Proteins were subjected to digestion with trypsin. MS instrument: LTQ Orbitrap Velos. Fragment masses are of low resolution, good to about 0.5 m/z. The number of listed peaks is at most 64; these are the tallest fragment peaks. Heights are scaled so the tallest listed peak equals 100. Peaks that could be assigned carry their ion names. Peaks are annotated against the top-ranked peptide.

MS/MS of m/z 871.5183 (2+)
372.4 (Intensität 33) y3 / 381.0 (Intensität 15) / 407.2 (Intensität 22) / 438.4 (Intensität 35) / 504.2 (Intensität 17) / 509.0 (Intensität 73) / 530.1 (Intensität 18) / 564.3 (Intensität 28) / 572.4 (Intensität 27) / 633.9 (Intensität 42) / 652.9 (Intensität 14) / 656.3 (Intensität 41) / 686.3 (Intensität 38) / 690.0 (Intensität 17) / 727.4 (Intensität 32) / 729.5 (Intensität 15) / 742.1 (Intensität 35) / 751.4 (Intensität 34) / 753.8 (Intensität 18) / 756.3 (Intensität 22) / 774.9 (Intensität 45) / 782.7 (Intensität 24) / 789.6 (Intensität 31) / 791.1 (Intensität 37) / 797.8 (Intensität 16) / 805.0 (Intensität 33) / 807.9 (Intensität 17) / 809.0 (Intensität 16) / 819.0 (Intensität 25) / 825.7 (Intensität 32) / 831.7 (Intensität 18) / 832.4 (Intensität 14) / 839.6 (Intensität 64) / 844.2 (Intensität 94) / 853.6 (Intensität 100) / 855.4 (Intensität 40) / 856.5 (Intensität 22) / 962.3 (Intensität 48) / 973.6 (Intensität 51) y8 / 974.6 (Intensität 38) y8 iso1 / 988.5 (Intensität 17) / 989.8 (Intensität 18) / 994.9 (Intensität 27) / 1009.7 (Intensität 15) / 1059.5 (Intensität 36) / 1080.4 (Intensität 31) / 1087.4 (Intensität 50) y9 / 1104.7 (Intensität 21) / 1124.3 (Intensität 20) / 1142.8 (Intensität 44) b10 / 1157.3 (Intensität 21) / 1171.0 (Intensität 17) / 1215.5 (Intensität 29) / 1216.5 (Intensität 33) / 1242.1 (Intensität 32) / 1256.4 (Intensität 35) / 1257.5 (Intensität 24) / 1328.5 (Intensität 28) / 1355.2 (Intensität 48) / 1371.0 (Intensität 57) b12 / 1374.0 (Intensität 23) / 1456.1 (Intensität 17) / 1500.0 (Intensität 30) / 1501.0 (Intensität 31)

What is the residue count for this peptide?
15 residues.

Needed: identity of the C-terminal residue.
Lysine, symbol K.

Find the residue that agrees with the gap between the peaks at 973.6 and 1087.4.
gap=113.8; residue=asparagine (N); residue mass=114.0

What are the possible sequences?
AQTLLKNPLYVEKPK
Match confidence: firm, 99%